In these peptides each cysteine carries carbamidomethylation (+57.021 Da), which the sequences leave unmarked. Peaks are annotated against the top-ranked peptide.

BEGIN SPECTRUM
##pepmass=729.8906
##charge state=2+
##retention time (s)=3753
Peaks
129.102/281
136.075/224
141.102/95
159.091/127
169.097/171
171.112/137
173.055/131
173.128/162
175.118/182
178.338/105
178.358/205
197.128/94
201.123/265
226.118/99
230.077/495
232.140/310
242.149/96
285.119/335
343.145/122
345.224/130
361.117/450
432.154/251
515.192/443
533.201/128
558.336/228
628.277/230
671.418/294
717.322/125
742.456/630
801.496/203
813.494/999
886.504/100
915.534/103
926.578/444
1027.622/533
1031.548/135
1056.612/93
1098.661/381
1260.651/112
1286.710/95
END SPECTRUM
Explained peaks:
171.11,int(LG)
173.06,b1+
175.12,y1+
230.08,b2+
232.14,y2+
345.22,y3+
361.12,b3+
432.15,b4+
515.19,b5-H2O+
533.20,b5+
558.34,y5+
628.28,b6-H2O+
671.42,y6+
717.32,b7+
742.46,y7+
813.49,y8+
926.58,y9+
1027.62,y10+
1098.66,y11+
Best candidate: [Carbamyl]-EGMATLAALNVLGR
Estimated probability: 0.90
Chemical formula: C61H107N19O20S | Monoisotopic mass: 1457.7660 Da | Matched intensity: 67% | Residues whose order the peaks leave open: N10-V11

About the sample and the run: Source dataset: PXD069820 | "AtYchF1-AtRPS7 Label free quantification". Sample from Arabidopsis thaliana. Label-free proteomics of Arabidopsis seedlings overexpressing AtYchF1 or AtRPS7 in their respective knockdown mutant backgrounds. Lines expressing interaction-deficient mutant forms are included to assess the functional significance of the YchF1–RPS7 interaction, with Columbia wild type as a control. Sample conditions: material: whole seedlings; time: 11 days old. Enzyme used for proteolysis: trypsin. The fragmentation method was HCD, and the measurements were made on Orbitrap Fusion Lumos.